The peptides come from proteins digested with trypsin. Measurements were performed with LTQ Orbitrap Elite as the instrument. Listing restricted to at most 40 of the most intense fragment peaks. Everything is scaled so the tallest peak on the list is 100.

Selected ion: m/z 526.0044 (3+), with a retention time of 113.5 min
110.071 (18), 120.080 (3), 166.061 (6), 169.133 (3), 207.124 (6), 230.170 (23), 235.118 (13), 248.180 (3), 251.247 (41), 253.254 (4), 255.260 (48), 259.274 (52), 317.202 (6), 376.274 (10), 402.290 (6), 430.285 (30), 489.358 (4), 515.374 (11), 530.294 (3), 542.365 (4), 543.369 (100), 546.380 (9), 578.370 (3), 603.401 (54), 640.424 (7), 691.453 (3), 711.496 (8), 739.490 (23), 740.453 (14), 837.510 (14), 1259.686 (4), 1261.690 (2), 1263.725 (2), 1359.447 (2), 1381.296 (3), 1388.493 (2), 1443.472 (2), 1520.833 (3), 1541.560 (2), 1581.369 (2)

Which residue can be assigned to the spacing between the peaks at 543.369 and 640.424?
The spacing comes out at 97.055. That corresponds to proline (P), residue mass 97.053.

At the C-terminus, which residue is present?
Lysine, written K.

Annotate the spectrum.
m/z 110.071: immonium H
m/z 207.124: internal-PH-CO
m/z 230.170: intact tag
m/z 235.118: internal-PH
m/z 317.202: b1
m/z 376.274: y1
m/z 402.290: a2
m/z 430.285: b2
m/z 489.358: y2
m/z 515.374: a3
m/z 543.369: b3
m/z 546.380: y3
m/z 603.401: y4
m/z 640.424: b4
m/z 711.496: a5
m/z 739.490: b5
m/z 740.453: y5
m/z 837.510: y6

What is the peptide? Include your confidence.
[TMT6plex]-SLLPVPHGGLK[TMT6plex] (very strong)

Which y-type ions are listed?
y1, y2, y3, y4, y5 and y6.